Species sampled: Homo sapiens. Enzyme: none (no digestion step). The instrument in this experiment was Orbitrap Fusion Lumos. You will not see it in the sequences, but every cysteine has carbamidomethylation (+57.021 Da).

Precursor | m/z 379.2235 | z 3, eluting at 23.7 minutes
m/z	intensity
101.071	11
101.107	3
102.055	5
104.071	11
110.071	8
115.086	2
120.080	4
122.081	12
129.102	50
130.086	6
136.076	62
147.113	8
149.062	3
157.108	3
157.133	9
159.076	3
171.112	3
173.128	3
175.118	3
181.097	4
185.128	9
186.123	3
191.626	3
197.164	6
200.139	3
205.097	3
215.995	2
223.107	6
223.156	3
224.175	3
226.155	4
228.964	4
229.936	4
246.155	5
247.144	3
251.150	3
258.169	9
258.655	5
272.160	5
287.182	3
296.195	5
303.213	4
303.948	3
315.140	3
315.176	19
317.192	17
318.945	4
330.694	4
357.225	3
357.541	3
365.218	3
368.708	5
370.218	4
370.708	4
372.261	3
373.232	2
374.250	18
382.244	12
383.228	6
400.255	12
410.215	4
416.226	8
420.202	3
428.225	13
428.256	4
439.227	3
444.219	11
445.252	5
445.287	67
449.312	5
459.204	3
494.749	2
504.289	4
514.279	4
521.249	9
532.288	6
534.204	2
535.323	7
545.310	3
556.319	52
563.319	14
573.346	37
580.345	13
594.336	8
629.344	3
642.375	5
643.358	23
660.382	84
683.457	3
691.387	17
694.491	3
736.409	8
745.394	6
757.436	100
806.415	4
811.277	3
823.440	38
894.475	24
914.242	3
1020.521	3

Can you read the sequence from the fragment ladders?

With m/z 379.2235 and charge 3+, the precursor has a neutral mass of 1134.649 Da.

y series (read from the C-terminus; start 19.018, water plus a proton):
y1 147.113: +128.095 = K
y2 303.213: +156.100 = R
y3 374.250: +71.037 = A
y4 445.287: +71.037 = A
y5 573.346: +128.059 = Q
y6 736.409: +163.063 = Y
y7 823.440: +87.031 = S
y8 894.475: +71.035 = A
Step from the final y ion to the whole peptide (MH+): 241.18 = maybe K + L/I; order not shown

b ions, from the N-terminus, starting at a proton (1.007):
b? 400.255: +399.248 = an open gap
b? 563.319: +163.064 = Y

Result: <gap 241.18>ASYQAARK, incomplete where a mass is shown.

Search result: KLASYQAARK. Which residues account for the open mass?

KL accounts for the 241.18 gap (calc. 241.179).
The whole peptide comes to 1134.651 Da, against 1134.649 measured.

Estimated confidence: high
Fragment annotation:
147.113  y1
303.213  y2
374.250  y3
445.287  y4
573.346  y5
736.409  y6
368.708  y6^2+
823.440  y7
894.475  y8
504.289  y9^2+
400.255  b4
563.319  b5
129.102  y1-H2O
130.086  y1-NH3
357.225  y3-NH3
428.256  y4-NH3
556.319  y5-NH3
806.415  y7-NH3
439.227  y8-NH3^2+
224.175  b2-H2O
296.195  b3-NH3
382.244  b4-H2O
383.228  b4-NH3
191.626  b4-H2O^2+
545.310  b5-H2O
745.394  b7-NH3
101.107  a1
372.261  a4
535.323  a5
157.133  int. LA-CO
159.076  int. AS
185.128  int. LA
272.160  int. LAS
101.071  imm(Q)
136.076  imm(Y)